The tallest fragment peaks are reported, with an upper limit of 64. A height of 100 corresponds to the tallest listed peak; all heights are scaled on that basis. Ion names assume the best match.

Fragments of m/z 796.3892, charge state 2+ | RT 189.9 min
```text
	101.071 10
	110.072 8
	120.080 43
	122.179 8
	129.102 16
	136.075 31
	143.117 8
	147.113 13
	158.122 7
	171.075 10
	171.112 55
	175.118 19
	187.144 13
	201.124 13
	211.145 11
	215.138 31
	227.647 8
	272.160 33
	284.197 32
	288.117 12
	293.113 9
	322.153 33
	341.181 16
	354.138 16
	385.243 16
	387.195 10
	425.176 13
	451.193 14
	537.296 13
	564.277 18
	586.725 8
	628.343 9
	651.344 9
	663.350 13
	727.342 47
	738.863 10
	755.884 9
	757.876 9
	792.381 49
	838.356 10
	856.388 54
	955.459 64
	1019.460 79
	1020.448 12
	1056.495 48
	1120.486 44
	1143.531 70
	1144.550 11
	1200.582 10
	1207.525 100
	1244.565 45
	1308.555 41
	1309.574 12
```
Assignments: 1207.525 is y9+; 1019.460 is y7+; 1143.531 is y9-CH4SO+; 171.112 is b2+; 856.388 is y6+; 792.381 is y6-CH4SO+; 1056.495 is y8-CH4SO+; 727.342 is y5+; 1120.486 is y8+; 1308.555 is y10+; 322.153 is y2+; 272.160 is internal-GLT; 284.197 is b3+; 215.138 is internal-LT; 136.075 is Y immonium; 175.118 is y1+; 564.277 is y4+; 385.243 is b4+; 451.193 is y3+; 187.144 is internal-LT-CO; 387.195 is y3-CH4SO+; 293.113 is internal-YE; 143.117 is a2+
Likeliest peptide: LGLTSTYEYLEM[+15.9949]R
Match probability: 99%
Competing matches: n/a
Formula: C70H110N16O24S | Precursor error: +2.4 ppm | Backbone bonds with an ion: 11 of 12 | From protein: Sodium/iodide cotransporter (SLC5A5, Q92911) | Protein positions: 112-124 | Organism: Homo sapiens | Measured neutral mass: 1590.764 Da | Residues whose order the peaks leave open: L1-G2

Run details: Sample: Homo sapiens. Sample conditions: fraction: 08. Cleaved with trypsin. Fragmentation = HCD.